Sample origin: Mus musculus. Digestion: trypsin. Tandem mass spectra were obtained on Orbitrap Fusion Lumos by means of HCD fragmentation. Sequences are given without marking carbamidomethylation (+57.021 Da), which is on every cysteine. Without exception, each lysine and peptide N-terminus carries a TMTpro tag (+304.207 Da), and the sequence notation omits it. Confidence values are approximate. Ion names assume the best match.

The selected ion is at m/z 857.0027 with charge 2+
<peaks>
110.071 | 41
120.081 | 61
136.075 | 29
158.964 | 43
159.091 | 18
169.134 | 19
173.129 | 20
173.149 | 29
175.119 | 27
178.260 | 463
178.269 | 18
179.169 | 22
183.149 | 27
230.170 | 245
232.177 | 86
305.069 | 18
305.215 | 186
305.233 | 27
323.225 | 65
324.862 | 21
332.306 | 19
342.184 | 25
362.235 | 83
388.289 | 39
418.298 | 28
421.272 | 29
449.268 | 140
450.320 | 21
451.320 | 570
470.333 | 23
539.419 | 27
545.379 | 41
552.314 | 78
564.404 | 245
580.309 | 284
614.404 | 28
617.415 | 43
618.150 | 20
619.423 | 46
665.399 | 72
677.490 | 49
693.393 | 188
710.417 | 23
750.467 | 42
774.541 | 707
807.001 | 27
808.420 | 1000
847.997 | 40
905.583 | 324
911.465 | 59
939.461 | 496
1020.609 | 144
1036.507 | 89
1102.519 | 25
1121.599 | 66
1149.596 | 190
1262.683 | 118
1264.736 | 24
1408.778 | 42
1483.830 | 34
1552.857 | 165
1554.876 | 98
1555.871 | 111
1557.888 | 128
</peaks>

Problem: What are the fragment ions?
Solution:
m/z 305.215: tag ion
m/z 342.184: int. MPL
m/z 362.235: b1
m/z 421.272: a2
m/z 449.268: b2
m/z 451.320: y1
m/z 552.314: a3
m/z 564.404: y2
m/z 580.309: b3
m/z 665.399: a4
m/z 677.490: y3
m/z 693.393: b4
m/z 774.541: y4
m/z 808.420: b5
m/z 847.997: precursor-H2O++
m/z 905.583: y5
m/z 911.465: a6
m/z 939.461: b6
m/z 1020.609: y6
m/z 1036.507: b7
m/z 1121.599: a8
m/z 1149.596: b8
m/z 1262.683: b9
m/z 1264.736: y8

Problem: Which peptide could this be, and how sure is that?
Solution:
* GSMIDMPLLK (near certain, 99%)

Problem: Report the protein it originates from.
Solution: Citramalyl-CoA lyase, mitochondrial (Clybl, Q8R4N0), residues 314 to 323 (other genes whose proteins hold it: 1).

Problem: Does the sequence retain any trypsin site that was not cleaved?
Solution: No site was missed.

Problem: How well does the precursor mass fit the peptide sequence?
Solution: The m/z calculates to 857.0004, so the error is +2.7 ppm.